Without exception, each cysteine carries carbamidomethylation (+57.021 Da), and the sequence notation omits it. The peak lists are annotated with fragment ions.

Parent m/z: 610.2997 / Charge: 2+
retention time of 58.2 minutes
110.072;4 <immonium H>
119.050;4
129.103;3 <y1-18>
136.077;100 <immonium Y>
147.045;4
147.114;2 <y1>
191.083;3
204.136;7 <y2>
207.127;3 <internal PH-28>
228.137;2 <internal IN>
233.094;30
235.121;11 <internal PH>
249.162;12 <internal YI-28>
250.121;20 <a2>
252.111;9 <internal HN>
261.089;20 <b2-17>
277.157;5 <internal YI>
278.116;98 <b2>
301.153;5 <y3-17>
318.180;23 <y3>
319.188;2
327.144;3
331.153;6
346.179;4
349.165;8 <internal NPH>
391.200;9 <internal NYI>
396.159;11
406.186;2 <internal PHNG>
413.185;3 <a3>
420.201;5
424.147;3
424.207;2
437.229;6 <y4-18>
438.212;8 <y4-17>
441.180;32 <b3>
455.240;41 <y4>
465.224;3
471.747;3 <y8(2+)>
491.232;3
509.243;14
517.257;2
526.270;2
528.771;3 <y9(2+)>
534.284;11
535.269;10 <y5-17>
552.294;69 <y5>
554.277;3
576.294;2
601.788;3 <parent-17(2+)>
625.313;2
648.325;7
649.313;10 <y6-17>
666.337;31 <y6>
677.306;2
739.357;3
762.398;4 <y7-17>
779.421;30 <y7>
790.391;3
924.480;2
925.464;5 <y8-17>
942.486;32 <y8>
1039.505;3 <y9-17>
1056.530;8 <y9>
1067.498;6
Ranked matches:
* YNYINPHNGK, probability 99%
Mods: none | Calculated monoisotopic mass: 1218.5782 Da | Mass error: +5.5 ppm | Explained intensity: 82% | Protein match: Ribonucleoside-diphosphate reductase large subunit (RRM1, P23921) | Protein positions: 102-111 | Precursor neutral mass: 1218.585 Da

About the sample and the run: The sample under study is from Homo sapiens. Acquired with HCD fragmentation.